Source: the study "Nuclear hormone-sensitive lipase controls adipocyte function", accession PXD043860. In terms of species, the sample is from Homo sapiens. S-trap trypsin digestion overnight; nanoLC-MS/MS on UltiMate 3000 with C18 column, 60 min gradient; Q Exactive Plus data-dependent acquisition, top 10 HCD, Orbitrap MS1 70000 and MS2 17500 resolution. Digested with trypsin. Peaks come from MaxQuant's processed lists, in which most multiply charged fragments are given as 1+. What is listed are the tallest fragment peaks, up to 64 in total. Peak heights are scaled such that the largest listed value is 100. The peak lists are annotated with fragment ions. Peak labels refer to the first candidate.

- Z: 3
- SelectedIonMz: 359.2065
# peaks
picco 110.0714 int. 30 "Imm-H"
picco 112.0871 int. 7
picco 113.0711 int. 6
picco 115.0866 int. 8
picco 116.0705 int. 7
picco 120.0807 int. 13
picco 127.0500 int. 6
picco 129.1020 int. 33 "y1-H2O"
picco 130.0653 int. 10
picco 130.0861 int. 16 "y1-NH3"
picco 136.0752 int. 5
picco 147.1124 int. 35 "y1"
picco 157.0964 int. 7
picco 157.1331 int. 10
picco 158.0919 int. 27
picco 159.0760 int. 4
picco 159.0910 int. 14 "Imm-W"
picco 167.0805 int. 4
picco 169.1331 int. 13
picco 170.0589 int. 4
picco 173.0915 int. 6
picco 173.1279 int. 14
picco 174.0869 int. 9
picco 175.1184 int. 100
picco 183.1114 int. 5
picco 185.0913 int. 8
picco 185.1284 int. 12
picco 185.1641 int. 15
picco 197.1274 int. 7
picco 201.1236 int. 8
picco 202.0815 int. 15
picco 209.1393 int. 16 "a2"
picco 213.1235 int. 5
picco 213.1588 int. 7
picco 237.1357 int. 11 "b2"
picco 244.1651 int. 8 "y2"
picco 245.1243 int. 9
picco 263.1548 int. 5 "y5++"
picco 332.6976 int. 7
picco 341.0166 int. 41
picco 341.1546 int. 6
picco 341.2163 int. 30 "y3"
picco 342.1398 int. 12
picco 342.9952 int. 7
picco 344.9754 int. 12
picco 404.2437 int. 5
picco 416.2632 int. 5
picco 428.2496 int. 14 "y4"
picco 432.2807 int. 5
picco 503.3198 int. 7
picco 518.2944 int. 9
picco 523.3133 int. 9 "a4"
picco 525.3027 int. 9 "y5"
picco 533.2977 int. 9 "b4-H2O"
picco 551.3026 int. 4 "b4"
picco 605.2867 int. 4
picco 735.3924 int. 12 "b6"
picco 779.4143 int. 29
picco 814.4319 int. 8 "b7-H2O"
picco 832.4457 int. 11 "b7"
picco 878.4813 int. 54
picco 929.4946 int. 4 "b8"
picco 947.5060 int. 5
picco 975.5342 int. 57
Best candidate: HVKWPSPPK
Confidence: 99%
Other possibilities: -
Backbone bonds with an ion: 6 of 8
Order taken from the database: H1-V2, K3-W4